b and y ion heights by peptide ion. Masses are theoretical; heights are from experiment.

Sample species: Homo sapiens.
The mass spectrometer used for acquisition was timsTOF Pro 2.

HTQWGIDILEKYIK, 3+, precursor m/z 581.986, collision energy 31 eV
> 239.114 15 b_2
> 260.197 13 y_2
> 276.181 14 y_4(2+)
> 305.640 15 b_5(2+)
> 340.703 12 y_5(2+)
> 367.172 15 b_3
> 397.245 67 y_6(2+)
> 419.696 33 b_7(2+)
> 423.260 15 y_3
> 453.787 41 y_7(2+)
> 476.238 15 b_8(2+)
> 511.300 39 y_8(2+)
> 532.780 17 b_9(2+)
> 551.355 45 y_4
> 553.252 41 b_4
> 567.842 18 y_9(2+)
> 596.353 24 y_10(2+)
> 610.273 95 b_5
> 661.349 3 b_11(2+)
> 680.398 11 y_5
> 689.392 17 y_11(2+)
> 723.357 18 b_6
> 742.880 12 b_12(2+)
> 753.422 10 y_12(2+)
> 793.482 93 y_6
> 799.422 20 b_13(2+)
> 803.946 41 y_13(2+)
> 838.384 100 b_7
> 906.566 29 y_7
> 951.468 30 b_8
> 1021.593 61 y_8
> 1064.552 7 b_9
> 1134.677 12 y_9
> 1191.698 10 y_10
> 1193.595 3 b_10
> 1321.690 8 b_11
> 1377.778 6 y_11
> 1484.753 9 b_12

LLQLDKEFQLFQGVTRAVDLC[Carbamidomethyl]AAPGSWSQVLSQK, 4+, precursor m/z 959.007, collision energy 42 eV
> 355.234 45 b_3
> 362.203 100 y_3
> 468.318 39 b_4
> 475.287 28 y_4
> 488.267 4 y_8(2+)
> 558.308 23 b_9(2+)
> 574.356 43 y_5
> 608.820 97 y_11(2+)
> 614.850 33 b_10(2+)
> 644.338 50 y_12(2+)
> 679.857 26 y_13(2+)
> 688.385 34 b_11(2+)
> 702.414 16 y_6
> 752.414 41 b_12(2+)
> 759.872 45 y_14(2+)
> 780.925 52 b_13(2+)
> 789.446 43 y_7
> 840.483 20 b_7
> 958.980 17 y_18(2+)
> 975.526 7 y_8
> 987.551 23 b_8
> 1044.086 29 b_18(2+)
> 1062.558 26 y_9
> 1101.599 82 b_19(2+)
> 1115.609 11 b_9
> 1119.579 15 y_10
> 1158.141 31 b_20(2+)
> 1165.600 3 y_22(2+)
> 1216.632 84 y_11
> 1228.694 9 b_10
> 1229.629 14 y_23(2+)
> 1238.157 31 b_21(2+)
> 1273.675 36 b_22(2+)
> 1287.669 17 y_12
> 1303.163 34 y_24(2+)
> 1309.194 69 b_23(2+)
> 1358.706 22 y_13
> 1359.705 21 y_25(2+)
> 1375.762 15 b_11
> 1566.303 30 b_28(2+)
> 1631.821 36 y_15

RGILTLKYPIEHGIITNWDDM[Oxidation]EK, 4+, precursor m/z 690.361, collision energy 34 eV
> 276.155 26 y_2
> 327.214 33 b_3
> 391.766 27 b_7(2+)
> 420.166 22 y_6(2+)
> 423.191 28 y_3
> 440.298 55 b_4
> 473.298 44 b_8(2+)
> 477.187 21 y_7(2+)
> 521.824 39 b_9(2+)
> 527.711 11 y_8(2+)
> 538.218 10 y_4
> 541.346 83 b_5
> 578.366 36 b_10(2+)
> 642.887 34 b_11(2+)
> 653.245 22 y_5
> 654.430 91 b_6
> 737.835 53 y_12(2+)
> 782.525 51 b_7
> 802.357 17 y_13(2+)
> 839.324 43 y_6
> 853.012 25 b_15(2+)
> 858.898 20 y_14(2+)
> 903.535 35 b_16(2+)
> 907.425 92 y_15(2+)
> 945.588 37 b_8
> 953.367 28 y_7
> 960.557 37 b_17(2+)
> 988.957 100 y_16(2+)
> 1053.004 26 y_17(2+)
> 1053.597 37 b_18(2+)
> 1054.415 13 y_8
> 1109.546 36 y_18(2+)
> 1155.725 2 b_10
> 1168.624 26 b_20(2+)
> 1216.612 13 y_20(2+)
> 1474.663 27 y_12
> 1591.932 2 b_14

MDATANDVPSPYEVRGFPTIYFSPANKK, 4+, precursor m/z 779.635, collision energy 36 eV
> 247.075 37 b_2
> 318.112 27 b_3
> 389.251 22 y_3
> 396.224 47 y_7(2+)
> 419.159 45 b_4
> 477.756 32 y_8(2+)
> 534.298 38 y_9(2+)
> 557.341 73 y_5
> 604.240 23 b_6
> 633.348 30 y_11(2+)
> 644.373 32 y_6
> 719.266 28 b_7
> 791.441 95 y_7
> 813.444 41 y_14(2+)
> 818.335 22 b_8
> 915.388 43 b_9
> 927.499 20 y_16(2+)
> 954.504 22 y_8
> 1009.031 13 y_17(2+)
> 1024.973 41 b_19(2+)
> 1057.557 43 y_18(2+)
> 1067.588 38 y_9
> 1081.515 47 b_20(2+)
> 1101.073 62 y_19(2+)
> 1149.599 100 y_20(2+)
> 1199.134 33 y_21(2+)
> 1256.647 33 y_22(2+)
> 1313.669 38 y_23(2+)

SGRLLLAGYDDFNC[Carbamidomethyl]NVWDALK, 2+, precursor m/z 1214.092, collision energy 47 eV
> 260.197 47 y_2
> 414.246 49 b_4
> 527.330 63 b_5
> 632.340 70 y_5
> 711.451 100 b_7
> 1046.563 39 b_10
> 1161.590 57 b_11
> 1266.594 6 y_10
> 1381.620 45 y_11

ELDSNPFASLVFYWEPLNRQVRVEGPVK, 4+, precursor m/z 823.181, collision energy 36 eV
> 358.161 56 b_3
> 559.236 93 b_5
> 641.373 87 y_11(2+)
> 746.441 76 y_13(2+)
> 904.002 32 y_15(2+)
> 985.534 74 y_16(2+)
> 1059.068 100 y_17(2+)
> 1108.602 82 y_18(2+)
> 1165.144 77 y_19(2+)
> 1173.579 61 b_11
> 1208.660 39 y_20(2+)
> 1244.179 76 y_21(2+)

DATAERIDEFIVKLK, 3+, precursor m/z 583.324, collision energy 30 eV
> 288.119 45 b_3
> 300.726 33 y_5(2+)
> 388.292 23 y_3
> 487.360 51 y_4
> 501.230 56 b_9(2+)
> 574.765 55 b_10(2+)
> 600.444 31 y_5
> 695.409 60 y_11(2+)
> 730.927 46 y_12(2+)
> 747.513 25 y_6
> 781.451 100 y_13(2+)
> 801.430 34 b_14(2+)
> 816.970 53 y_14(2+)
> 872.411 37 b_8
> 876.555 26 y_7
> 991.582 55 y_8
> 1001.453 18 b_9
> 1148.522 37 b_10
> 1261.606 24 b_11

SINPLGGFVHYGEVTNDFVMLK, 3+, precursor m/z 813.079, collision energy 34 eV
> 315.166 100 b_3
> 391.237 26 y_3
> 412.219 19 b_4
> 525.303 45 b_5
> 582.325 39 b_6
> 637.374 28 y_5
> 639.346 33 b_7
> 686.338 30 b_13(2+)
> 708.347 30 y_12(2+)
> 752.401 26 y_6
> 776.877 36 y_13(2+)
> 786.396 8 b_15(2+)
> 786.414 20 b_8
> 866.444 46 y_7
> 928.456 29 y_16(2+)
> 956.967 35 y_17(2+)
> 967.492 22 y_8
> 1013.509 48 y_18(2+)
> 1022.542 19 b_10
> 1024.000 44 b_19(2+)
> 1062.035 85 y_19(2+)
> 1066.560 40 y_9
> 1119.057 71 y_20(2+)
> 1252.624 13 y_11
> 1371.669 14 b_13